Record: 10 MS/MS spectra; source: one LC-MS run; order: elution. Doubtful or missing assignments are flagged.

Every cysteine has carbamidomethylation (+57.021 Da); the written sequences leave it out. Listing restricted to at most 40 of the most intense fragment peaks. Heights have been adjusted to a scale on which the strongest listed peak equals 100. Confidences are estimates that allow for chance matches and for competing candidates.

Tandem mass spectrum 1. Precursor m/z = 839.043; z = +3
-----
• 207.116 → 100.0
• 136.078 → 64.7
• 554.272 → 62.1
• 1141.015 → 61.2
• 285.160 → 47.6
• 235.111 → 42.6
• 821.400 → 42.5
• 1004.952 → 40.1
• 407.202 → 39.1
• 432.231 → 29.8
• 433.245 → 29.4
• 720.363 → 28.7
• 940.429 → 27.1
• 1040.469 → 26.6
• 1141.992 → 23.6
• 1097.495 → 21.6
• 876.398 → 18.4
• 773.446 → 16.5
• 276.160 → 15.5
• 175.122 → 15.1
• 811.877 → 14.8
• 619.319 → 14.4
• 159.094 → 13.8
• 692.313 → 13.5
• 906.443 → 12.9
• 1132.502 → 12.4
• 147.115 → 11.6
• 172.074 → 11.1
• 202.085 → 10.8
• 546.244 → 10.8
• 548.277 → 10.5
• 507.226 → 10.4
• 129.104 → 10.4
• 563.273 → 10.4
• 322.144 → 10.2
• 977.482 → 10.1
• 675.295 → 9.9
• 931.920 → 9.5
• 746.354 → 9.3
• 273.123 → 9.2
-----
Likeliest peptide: AYSNAEQEMNREDAWTADTNAK (confident, 99%)
Fragment assignments: {"y1": 147.115, "y4": 433.245, "y5": 548.277, "y6": 619.319, "y7": 720.363, "y8": 906.443, "y9": 977.482, "y13++": 746.354, "y14++": 811.877, "y15++": 876.398, "y16++": 940.429, "y17++": 1004.952, "y18++": 1040.469, "y19++": 1097.495, "y20++": 1141.015, "b2": 235.111, "b3": 322.144, "b5": 507.226, "y1-H2O": 129.104, "y16-NH3++": 931.920, "y20-NH3++": 1132.502, "a2": 207.116, "internal-SN": 202.085, "internal-SNA": 273.123, "immonium Y": 136.078, "immonium W": 159.094}

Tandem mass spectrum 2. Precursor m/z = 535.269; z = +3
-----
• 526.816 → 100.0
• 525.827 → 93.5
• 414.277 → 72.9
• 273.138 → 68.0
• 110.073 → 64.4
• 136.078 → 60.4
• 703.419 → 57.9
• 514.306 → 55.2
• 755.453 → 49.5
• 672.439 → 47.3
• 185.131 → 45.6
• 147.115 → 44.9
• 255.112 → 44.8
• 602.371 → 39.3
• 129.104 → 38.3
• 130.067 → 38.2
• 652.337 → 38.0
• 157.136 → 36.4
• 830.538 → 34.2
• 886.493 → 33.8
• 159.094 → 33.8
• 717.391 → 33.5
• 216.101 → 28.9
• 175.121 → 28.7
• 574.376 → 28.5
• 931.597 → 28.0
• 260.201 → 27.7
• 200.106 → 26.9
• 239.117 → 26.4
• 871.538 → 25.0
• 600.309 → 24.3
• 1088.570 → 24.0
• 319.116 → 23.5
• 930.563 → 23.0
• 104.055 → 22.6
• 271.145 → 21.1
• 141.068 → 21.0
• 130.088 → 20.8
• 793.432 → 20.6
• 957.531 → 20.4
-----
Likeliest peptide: NWSQEEIDGIKER (fairly confident, 90%)
Fragment assignments: {"y1": 175.121, "y5": 602.371, "y6": 717.391, "y9": 1088.570, "y11++": 652.337, "y10-NH3++": 600.309, "a2": 273.138, "immonium W": 159.094}
Looks chimeric with: IAMGNAVPAVK (2+, m/z 535.81): y1 147.115, b2 185.131, y4 414.277, y8 755.453, y9 886.493, y10 957.531

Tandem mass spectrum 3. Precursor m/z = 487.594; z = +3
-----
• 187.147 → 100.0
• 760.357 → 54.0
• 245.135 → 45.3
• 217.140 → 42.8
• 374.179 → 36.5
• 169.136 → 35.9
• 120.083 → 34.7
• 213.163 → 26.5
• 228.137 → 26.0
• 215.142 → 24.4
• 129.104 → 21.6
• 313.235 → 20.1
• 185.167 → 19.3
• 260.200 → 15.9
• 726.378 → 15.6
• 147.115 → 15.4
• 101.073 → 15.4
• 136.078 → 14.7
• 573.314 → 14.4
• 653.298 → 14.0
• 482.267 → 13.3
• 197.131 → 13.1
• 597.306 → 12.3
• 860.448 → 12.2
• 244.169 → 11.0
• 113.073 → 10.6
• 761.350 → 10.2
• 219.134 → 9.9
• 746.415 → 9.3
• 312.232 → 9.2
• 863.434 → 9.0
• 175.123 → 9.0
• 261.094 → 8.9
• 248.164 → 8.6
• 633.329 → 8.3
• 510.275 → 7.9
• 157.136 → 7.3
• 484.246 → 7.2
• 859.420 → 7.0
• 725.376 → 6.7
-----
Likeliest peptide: QKNNLPIFDESR (tentative, 60%)
Fragment assignments: {"y5": 653.298, "y7": 863.434, "a1": 101.073, "immonium F": 120.083}

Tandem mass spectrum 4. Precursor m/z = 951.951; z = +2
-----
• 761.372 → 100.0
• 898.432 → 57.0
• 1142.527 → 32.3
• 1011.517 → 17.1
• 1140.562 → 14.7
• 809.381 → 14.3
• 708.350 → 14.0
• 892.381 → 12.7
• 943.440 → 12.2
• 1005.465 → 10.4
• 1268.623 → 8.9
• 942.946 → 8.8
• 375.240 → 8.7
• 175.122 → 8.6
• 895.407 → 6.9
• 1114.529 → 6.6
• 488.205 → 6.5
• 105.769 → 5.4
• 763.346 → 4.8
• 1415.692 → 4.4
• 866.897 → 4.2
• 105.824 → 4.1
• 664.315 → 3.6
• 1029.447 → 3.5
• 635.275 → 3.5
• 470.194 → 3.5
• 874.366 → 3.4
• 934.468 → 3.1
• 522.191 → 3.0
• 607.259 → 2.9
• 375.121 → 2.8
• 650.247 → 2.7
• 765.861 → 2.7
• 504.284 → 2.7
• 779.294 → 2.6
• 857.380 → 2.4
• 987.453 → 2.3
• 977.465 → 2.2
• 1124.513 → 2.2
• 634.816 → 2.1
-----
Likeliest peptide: IGDSDFQEIHPCESLR (confident, 99%)
Fragment assignments: {"y1": 175.122, "y3": 375.240, "y4": 504.284, "y5": 664.315, "y6": 761.372, "y7": 898.432, "y8": 1011.517, "y9": 1140.562, "y10": 1268.623, "y10++": 634.816, "y11": 1415.692, "y11++": 708.350, "y12++": 765.861, "y13++": 809.381, "y14++": 866.897, "y15++": 895.407, "b5": 488.205, "b6": 635.275, "b8": 892.381, "b9": 1005.465, "b10": 1142.527, "b5-H2O": 470.194, "b8-H2O": 874.366, "b9-H2O": 987.453, "b10-H2O": 1124.513, "a9": 977.465, "a10": 1114.529, "precursor-H2O++": 942.946, "precursor-NH3++": 943.440, "internal-GDSD": 375.121}

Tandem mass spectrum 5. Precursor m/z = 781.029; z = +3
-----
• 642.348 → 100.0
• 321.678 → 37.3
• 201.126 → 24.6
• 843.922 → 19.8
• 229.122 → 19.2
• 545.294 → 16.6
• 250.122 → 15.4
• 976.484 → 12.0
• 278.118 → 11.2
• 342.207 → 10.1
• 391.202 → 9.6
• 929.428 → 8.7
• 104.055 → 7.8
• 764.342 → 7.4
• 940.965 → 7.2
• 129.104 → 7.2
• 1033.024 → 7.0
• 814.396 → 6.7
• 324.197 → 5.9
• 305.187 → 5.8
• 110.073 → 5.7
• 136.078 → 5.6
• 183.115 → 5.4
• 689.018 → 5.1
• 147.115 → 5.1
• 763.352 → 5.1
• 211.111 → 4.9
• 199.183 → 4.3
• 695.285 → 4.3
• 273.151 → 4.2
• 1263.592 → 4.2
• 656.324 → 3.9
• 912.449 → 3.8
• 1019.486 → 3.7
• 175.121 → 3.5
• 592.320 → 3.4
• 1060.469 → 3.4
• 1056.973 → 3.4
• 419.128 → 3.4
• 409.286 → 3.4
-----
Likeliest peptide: EVLIEMHGNNGSMDGDPPAAMR (fairly confident, 90%)
Fragment assignments: {"y1": 175.121, "y5": 545.294, "y5++": 273.151, "y6": 642.348, "y6++": 321.678, "y8": 814.396, "y9": 929.428, "y10": 1060.469, "y20++": 1056.973, "b2": 229.122, "b3": 342.207, "b14++": 764.342, "b2-H2O": 211.111, "b3-H2O": 324.197, "b12-H2O": 1263.592, "a2": 201.126, "internal-MDGD": 419.128, "immonium M": 104.055, "immonium H": 110.073}

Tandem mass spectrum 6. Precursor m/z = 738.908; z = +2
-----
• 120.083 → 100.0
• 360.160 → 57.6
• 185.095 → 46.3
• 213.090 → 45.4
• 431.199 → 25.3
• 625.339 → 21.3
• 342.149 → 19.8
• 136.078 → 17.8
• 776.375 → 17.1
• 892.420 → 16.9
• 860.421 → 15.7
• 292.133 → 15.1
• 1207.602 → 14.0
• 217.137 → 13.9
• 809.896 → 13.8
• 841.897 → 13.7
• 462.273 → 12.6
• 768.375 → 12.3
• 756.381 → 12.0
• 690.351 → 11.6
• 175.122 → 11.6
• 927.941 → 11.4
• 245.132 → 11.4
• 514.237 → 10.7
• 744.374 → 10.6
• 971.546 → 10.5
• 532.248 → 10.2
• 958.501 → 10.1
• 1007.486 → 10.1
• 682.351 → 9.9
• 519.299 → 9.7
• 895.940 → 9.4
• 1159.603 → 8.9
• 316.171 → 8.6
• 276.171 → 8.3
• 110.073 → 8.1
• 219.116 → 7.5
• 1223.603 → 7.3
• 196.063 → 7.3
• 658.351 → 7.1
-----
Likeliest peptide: YQLTPNLQPQFK (fairly confident, 90%)
Fragment assignments: {"y4": 519.299, "y8": 971.546, "b2": 292.133, "b8": 958.501, "y2-H2O": 276.171, "immonium F": 120.083, "immonium Y": 136.078}

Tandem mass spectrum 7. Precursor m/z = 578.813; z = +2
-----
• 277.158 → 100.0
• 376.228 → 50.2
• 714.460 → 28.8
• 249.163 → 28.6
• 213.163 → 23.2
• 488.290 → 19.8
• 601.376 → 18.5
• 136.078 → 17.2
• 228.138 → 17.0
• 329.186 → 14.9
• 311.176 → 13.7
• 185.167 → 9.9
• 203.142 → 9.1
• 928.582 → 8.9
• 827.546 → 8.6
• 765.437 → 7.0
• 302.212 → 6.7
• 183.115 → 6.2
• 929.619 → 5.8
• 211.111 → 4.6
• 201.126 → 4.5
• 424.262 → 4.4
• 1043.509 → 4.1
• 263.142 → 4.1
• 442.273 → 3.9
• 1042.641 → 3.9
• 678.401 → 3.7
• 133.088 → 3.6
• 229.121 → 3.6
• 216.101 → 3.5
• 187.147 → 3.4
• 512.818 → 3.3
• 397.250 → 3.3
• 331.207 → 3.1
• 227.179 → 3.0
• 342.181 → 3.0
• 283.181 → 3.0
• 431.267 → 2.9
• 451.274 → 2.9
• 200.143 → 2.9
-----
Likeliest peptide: LDYSNLIYR (fairly confident, 90%)
Fragment assignments: {"y3": 451.274, "y5": 678.401, "y6": 765.437, "b2": 229.121, "b2-H2O": 211.111, "a2": 201.126, "immonium Y": 136.078}
Looks chimeric with: INTILIGGNLK (2+, m/z 578.37): b2 228.138, b3 329.186, y4 431.267, b4 442.273, y5 488.290, y6 601.376, y7 714.460, y8 827.546, y10 1042.641

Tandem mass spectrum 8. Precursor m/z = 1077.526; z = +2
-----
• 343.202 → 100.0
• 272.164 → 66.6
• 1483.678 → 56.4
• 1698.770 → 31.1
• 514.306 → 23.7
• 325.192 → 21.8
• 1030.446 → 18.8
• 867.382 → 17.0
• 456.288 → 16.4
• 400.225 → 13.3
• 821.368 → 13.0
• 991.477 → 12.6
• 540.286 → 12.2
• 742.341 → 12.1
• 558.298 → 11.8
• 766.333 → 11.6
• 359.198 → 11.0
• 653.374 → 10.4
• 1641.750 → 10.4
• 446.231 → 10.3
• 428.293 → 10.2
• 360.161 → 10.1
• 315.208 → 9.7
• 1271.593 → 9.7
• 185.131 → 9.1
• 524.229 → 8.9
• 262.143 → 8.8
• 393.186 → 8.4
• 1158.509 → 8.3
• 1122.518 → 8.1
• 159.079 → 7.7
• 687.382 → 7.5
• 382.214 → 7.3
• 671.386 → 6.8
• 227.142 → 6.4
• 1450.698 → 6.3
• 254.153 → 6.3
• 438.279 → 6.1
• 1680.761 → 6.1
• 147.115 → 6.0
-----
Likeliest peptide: SALAIGGTPDLQYTNQMMDK (confident, 99%)
Fragment assignments: {"y1": 147.115, "y2": 262.143, "y3": 393.186, "y4": 524.229, "y6": 766.333, "y7": 867.382, "y8": 1030.446, "y9": 1158.509, "y10": 1271.593, "y12": 1483.678, "y12++": 742.341, "y14": 1641.750, "y15": 1698.770, "b2": 159.079, "b3": 272.164, "b4": 343.202, "b5": 456.288, "b8": 671.386, "y15-H2O": 1680.761, "b3-H2O": 254.153, "b4-H2O": 325.192, "b5-H2O": 438.279, "b8-H2O": 653.374, "a4": 315.208, "a5": 428.293, "internal-AL": 185.131}

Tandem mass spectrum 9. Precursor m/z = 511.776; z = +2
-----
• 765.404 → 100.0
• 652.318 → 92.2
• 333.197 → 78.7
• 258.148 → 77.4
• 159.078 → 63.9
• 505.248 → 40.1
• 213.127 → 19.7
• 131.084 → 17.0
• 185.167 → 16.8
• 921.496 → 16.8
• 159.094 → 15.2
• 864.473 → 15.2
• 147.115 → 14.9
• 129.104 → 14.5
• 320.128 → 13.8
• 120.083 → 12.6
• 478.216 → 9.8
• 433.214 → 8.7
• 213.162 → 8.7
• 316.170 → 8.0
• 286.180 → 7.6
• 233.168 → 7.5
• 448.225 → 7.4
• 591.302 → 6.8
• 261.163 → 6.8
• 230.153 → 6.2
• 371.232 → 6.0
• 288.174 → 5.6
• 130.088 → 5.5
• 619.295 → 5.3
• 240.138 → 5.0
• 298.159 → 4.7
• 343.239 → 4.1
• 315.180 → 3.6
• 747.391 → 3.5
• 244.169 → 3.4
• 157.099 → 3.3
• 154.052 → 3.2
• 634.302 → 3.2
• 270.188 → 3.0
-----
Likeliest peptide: TGVLFGDWK (confident, 99%)
Fragment assignments: {"y1": 147.115, "y2": 333.197, "y3": 448.225, "y4": 505.248, "y5": 652.318, "y6": 765.404, "y7": 864.473, "y8": 921.496, "b2": 159.078, "b3": 258.148, "b4": 371.232, "y1-H2O": 129.104, "y1-NH3": 130.088, "y2-NH3": 316.170, "y5-H2O": 634.302, "y6-H2O": 747.391, "b3-H2O": 240.138, "a2": 131.084, "a3": 230.153, "a4": 343.239, "internal-GV": 157.099, "internal-VL-CO": 185.167, "internal-VL": 213.162, "internal-LF-CO": 233.168, "internal-LF": 261.163, "internal-GVL": 270.188, "internal-FGD": 320.128, "internal-LFGD": 433.214, "immonium F": 120.083, "immonium W": 159.094}

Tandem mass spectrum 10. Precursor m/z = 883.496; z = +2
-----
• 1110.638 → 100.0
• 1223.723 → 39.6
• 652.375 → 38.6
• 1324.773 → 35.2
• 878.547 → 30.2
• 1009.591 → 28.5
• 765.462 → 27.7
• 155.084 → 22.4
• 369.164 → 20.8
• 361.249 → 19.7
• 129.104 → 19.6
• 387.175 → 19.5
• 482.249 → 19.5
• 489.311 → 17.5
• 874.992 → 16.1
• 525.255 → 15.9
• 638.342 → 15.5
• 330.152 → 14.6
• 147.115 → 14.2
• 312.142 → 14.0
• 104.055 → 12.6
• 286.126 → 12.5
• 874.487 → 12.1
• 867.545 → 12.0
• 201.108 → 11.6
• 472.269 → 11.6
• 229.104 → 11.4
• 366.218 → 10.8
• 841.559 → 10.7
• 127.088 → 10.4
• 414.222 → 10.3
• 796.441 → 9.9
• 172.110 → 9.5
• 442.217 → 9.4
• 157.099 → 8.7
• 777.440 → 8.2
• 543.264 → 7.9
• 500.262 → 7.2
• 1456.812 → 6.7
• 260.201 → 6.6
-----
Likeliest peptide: GVGPMTITMLLYQTIK (confident, 99%)
Fragment assignments: {"y1": 147.115, "y2": 260.201, "y3": 361.249, "y4": 489.311, "y5": 652.375, "y6": 765.462, "y7": 878.547, "y8": 1009.591, "y9": 1110.638, "y10": 1223.723, "y11": 1324.773, "b2": 157.099, "b5": 442.217, "b6": 543.264, "y14-H2O++": 796.441, "b6-H2O": 525.255, "b7-H2O": 638.342, "a2": 129.104, "a5": 414.222, "precursor-H2O++": 874.487, "internal-GP-CO": 127.088, "internal-GP": 155.084, "internal-PM-CO": 201.108, "internal-PM": 229.104, "internal-GPM": 286.126, "internal-PMT-H2O": 312.142, "internal-PMT": 330.152, "internal-GPMT": 387.175, "immonium M": 104.055, "precursor-H2O++ isotope": 874.992}

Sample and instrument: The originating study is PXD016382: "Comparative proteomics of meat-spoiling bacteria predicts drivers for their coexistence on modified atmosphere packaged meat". Sample details: material: bacterial cells; medium: meat simulation medium; time: exponential growth phase. Protease for the digest: trypsin. Acquisition: HCD on Q Exactive HF-X.